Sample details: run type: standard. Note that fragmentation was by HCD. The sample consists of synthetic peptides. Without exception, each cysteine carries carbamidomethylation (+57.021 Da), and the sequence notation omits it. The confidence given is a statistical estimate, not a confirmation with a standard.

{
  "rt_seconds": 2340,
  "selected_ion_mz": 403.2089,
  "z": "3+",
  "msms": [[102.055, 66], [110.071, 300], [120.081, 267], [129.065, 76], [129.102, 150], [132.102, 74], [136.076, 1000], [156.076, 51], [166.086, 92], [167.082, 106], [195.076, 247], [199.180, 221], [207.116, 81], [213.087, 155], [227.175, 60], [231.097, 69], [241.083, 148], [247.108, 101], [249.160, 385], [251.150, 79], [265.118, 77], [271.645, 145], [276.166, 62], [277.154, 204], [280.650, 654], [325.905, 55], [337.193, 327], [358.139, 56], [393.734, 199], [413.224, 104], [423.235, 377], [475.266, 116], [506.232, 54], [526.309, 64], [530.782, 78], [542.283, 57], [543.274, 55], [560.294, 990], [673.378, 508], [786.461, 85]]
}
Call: EEYLIHTRF
Confidence in the match: very strong
Monoisotopic mass: 1206.6033 Da
Matched intensity: 80%
Bonds covered: 6 of 8
Order not fixed by the main ion series: T7-R8
Fragment ions:
* 166.086 = y1
* 423.235 = y3
* 560.294 = y4
* 280.650 = y4^2
* 673.378 = y5
* 337.193 = y5^2
* 786.461 = y6
* 393.734 = y6^2
* 475.266 = y7^2
* 542.283 = y4-H2O
* 271.645 = y4-H2O^2
* 530.782 = y8-H2O^2
* 241.083 = b2-H2O
* 102.055 = a1
* 231.097 = a2
* 199.180 = int(LI-CO)
* 227.175 = int(LI)
* 249.160 = int(YL-CO)
* 251.150 = int(IH)
* 277.154 = int(YL)
* 110.071 = immonium H
* 120.081 = immonium F
* 136.076 = immonium Y